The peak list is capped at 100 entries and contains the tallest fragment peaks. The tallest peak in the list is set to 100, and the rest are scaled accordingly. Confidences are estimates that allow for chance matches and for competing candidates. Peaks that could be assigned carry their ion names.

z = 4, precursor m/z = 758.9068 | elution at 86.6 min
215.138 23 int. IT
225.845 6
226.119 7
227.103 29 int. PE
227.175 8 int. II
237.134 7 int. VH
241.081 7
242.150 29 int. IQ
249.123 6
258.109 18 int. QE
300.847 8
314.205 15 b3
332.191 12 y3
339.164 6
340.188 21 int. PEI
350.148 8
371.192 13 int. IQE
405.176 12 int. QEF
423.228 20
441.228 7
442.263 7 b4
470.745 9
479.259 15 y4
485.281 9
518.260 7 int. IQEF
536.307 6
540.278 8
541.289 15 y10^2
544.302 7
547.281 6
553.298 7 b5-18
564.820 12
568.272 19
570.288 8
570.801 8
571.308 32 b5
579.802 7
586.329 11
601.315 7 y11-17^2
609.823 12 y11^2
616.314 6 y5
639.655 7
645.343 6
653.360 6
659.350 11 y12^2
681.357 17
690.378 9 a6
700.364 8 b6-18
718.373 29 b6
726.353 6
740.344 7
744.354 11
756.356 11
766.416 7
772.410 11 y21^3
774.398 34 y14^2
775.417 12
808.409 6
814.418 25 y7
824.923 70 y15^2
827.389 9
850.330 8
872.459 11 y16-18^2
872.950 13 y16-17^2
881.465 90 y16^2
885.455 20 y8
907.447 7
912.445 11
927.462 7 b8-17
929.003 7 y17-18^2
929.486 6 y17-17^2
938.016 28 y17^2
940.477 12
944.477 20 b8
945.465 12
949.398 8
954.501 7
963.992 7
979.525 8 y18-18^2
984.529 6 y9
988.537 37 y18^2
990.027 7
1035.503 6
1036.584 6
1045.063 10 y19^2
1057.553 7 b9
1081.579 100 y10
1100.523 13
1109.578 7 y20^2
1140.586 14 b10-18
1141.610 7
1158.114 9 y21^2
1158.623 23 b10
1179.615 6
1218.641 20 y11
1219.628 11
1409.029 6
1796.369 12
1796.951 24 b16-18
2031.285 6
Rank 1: SIIQEFPEITILTTEVHPVAPTHFGQK
Confidence in the match: 99%
PTMs: none | Molecular formula: C140H218N34O41 | Precursor mass error: -1.2 ppm | Intensity explained: 68% | Bonds covered: 20 of 26 | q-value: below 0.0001 | From protein: Uracil phosphoribosyltransferase homolog (UPRT, Q96BW1) | Taxon: Homo sapiens | Measured neutral mass: 3031.598 Da

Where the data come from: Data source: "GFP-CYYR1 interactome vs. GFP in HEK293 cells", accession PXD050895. This one is from Homo sapiens. Sample details: strain: HEK293; material: cell lysate; extract: GFP-Trap affinity pull-down. Digestion protease: trypsin. The fragmentation method was HCD, and the measurements were made on Q Exactive HF-X.